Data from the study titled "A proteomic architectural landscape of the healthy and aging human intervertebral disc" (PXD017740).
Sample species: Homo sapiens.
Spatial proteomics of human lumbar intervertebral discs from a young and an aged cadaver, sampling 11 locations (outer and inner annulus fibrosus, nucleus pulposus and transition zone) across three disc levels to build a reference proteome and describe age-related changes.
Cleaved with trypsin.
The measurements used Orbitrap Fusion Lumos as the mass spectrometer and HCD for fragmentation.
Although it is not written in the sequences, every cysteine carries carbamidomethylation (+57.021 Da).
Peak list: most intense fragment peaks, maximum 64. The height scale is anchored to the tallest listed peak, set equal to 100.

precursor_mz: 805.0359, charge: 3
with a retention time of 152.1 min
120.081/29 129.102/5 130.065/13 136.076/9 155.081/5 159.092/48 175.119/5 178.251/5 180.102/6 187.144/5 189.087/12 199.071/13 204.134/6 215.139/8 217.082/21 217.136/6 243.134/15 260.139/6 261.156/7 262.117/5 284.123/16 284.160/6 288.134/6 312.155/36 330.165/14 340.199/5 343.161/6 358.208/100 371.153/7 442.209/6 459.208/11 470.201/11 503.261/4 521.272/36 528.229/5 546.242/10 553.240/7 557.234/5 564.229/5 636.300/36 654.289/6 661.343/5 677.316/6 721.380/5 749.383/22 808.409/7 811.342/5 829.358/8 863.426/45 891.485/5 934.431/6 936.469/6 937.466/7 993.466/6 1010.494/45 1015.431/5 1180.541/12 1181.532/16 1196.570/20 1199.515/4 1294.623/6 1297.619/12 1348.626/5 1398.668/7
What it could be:
  DTLESPGEWTTWFNIDYPGGK - 99%
Monoisotopic mass: 2412.0910 Da; Mass error: -2.1 ppm; Cleavages seen: 16 of 20; Organism: Homo sapiens; Observed mass: 2412.086 Da; Peptide ends: one end was not made by the enzyme; Residues the ladder does not order: D1-T2, P6-E8, G20-K21
Peak labels: y2 = 204.134 | y3 = 261.156 | y4 = 358.208 | y5 = 521.272 | y6 = 636.300 | y7 = 749.383 | y8 = 863.426 | y9 = 1010.494 | y10 = 1196.570 | y11 = 1297.619 | y12 = 1398.668 | y16^2+ = 934.431 | b2 = 217.082 | b3 = 330.165 | b4 = 459.208 | b5 = 546.242 | b8 = 829.358 | b9 = 1015.431 | y1-H2O = 129.102 | y4-H2O = 340.199 | y9-NH3 = 993.466 | b2-H2O = 199.071 | b3-H2O = 312.155 | b5-H2O = 528.229 | b8-H2O = 811.342 | b11-H2O = 1199.515 | a2 = 189.087 | int. PG = 155.081 | int. TL-CO = 187.144 | int. TL = 215.139 | int. LE = 243.134 | int. WT-CO = 260.139 | int. FN = 262.117 | int. PGE = 284.123 | int. WT = 288.134 | int. NID = 343.161 | int. ESPG = 371.153 | int. PGEW = 470.201 | imm(F) = 120.081 | imm(Y) = 136.076 | imm(W) = 159.092